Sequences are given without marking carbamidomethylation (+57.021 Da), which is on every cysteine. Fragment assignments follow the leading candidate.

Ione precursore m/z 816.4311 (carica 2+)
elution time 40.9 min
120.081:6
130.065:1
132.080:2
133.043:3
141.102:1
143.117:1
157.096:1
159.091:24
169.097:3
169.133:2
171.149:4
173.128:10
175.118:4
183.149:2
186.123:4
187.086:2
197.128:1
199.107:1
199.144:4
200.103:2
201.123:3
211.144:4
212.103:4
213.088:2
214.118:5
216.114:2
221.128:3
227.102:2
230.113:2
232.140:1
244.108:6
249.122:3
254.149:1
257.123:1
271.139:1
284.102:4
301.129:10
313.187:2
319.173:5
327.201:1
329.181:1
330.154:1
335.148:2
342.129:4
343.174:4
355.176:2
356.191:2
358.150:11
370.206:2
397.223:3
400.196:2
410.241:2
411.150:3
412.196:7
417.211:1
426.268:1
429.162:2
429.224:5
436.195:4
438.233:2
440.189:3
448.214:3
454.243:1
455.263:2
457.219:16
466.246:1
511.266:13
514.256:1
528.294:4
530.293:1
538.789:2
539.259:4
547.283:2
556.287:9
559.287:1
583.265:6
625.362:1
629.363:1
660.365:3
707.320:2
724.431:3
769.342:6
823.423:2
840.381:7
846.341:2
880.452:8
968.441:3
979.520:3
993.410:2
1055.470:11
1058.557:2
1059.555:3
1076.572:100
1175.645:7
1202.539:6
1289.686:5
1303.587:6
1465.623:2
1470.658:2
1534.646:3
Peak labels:
175.118: y(1)
232.140: y(2)
319.173: y(3)
448.214: y(4)
547.283: y(5)
660.365: y(6)
823.423: y(7)
880.452: y(8)
979.520: y(9)
1076.572: y(10)
538.789: y(10)^2
1175.645: y(11)
1289.686: y(12)
157.096: b(2)
343.174: b(3)
457.219: b(4)
556.287: b(5)
1058.557: y(10)-H2O
1059.555: y(10)-NH3
440.189: b(4)-NH3
539.259: b(5)-NH3
429.224: a(4)
528.294: a(5)
169.133: internal VP-CO
186.123: internal NV-CO
197.128: internal VP
214.118: internal NV
216.114: internal GW-CO
244.108: internal GW
254.149: internal PVG
301.129: internal WN
358.150: internal GWN
400.196: internal WNV
410.241: internal NVPV
417.211: internal PVGY
530.293: internal PVGYL
629.363: internal PVGYLV
159.091: immonium W
Suggested sequence: VGWNVPVGYLVESGR
Conf.: 99%
Share of listed intensity explained: 58%
Bonds covered: 13 of 14
Organism: Homo sapiens
Observed mass: 1630.848 Da
Residues the ladder does not order: V1-G2

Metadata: Organism of origin: Homo sapiens. Experimental condition: material: urine; clinical group: healthy; extract: protein fraction (ultrafiltration retentate, digested); fraction: fraction 3-5; method: LC-MS/MS, Q Exactive. Note that fragmentation was by HCD.